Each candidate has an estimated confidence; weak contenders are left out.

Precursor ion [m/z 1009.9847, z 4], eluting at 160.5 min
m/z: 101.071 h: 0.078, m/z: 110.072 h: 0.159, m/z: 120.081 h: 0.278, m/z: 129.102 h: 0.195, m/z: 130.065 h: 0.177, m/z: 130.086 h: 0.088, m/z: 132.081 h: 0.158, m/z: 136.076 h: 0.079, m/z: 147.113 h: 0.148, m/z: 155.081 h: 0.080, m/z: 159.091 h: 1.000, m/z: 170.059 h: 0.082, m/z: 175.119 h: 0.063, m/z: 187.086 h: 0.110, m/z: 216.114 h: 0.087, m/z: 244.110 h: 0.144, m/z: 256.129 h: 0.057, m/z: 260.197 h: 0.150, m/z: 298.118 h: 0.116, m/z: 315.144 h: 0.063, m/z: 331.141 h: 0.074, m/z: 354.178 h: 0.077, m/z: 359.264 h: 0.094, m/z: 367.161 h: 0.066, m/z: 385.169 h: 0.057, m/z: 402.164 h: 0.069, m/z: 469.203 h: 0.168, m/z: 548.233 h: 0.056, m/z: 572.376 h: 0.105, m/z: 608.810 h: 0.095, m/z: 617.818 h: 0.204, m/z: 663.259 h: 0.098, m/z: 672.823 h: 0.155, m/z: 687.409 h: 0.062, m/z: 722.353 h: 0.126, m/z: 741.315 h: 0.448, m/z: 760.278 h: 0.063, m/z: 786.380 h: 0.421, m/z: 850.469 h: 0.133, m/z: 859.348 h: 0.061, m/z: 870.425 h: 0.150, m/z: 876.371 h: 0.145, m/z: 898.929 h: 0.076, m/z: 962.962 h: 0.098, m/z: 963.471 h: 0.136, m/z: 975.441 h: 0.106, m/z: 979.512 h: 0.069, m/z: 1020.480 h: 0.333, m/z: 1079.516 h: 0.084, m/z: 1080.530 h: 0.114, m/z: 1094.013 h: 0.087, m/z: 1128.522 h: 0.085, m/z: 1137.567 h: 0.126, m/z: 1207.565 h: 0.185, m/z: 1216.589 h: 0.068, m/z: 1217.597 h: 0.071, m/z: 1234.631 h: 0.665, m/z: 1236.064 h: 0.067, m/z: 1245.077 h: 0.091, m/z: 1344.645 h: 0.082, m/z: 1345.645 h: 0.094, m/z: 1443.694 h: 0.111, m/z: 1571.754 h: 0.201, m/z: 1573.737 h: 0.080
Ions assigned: 159.091: imm W; 1234.631: y11; 741.315: b7; 786.380: b15++; 1020.480: b20++; 120.081: imm F; 617.818: y11++; 1571.754: b15; 129.102: y1-H2O; 1207.565: b12; 469.203: int. PAGQD; 110.072: imm H; 672.823: b13++; 260.197: y2; 870.425: b17++; 147.113: y1; 244.110: int. GW; 963.471: b19++ isotope; 850.469: y7; 722.353: b14++; 1137.567: y10; 1443.694: b14; 572.376: y5; 962.962: b19++; 663.259: int. PGTEYD; 608.810: y11-H2O++; 359.264: y3; 1345.645: y12-NH3; 1245.077: b25++; 130.086: y1-NH3; 216.114: int. GW-CO; 1094.013: b21++; 1128.522: b22-H2O++; 1079.516: b11; 1344.645: b13; 155.081: a2; 136.076: imm Y; 101.071: imm Q; 354.178: int. QPAG; 898.929: b18++; 331.141: int. SGW; 1217.597: y11-NH3; 979.512: y8; 1236.064: b25-H2O++; 315.144: int. WQ; 687.409: y6; 256.129: a3; 385.169: int. PGTE; 548.233: int. PGTEY
ID: [Gln->pyro-Glu]-QATADRDPAGLQHVQPAGQDFSASGWQPGTEYDNVVLK
How sure: 99%
Also possible: n/a
Molecular formula: C176H262N50O60
Monoisotopic mass: 4035.8987 Da
Mass error: +2.7 ppm
Explained intensity: 84%
Backbone bonds with an ion: 21 of 37
Neutral mass: 4035.910 Da

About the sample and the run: Species of origin: Homo sapiens. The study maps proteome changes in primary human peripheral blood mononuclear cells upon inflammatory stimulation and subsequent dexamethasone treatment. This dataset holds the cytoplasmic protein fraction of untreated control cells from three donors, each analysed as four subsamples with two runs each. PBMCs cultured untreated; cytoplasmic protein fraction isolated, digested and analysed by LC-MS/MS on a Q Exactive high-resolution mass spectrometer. Recorded for this sample: material: peripheral blood mononuclear cells; treatment: untreated control; extract: cytoplasmic proteins; method: LC-MS/MS, Q Exactive. Cleavage enzyme: trypsin. Fragmentation type: HCD.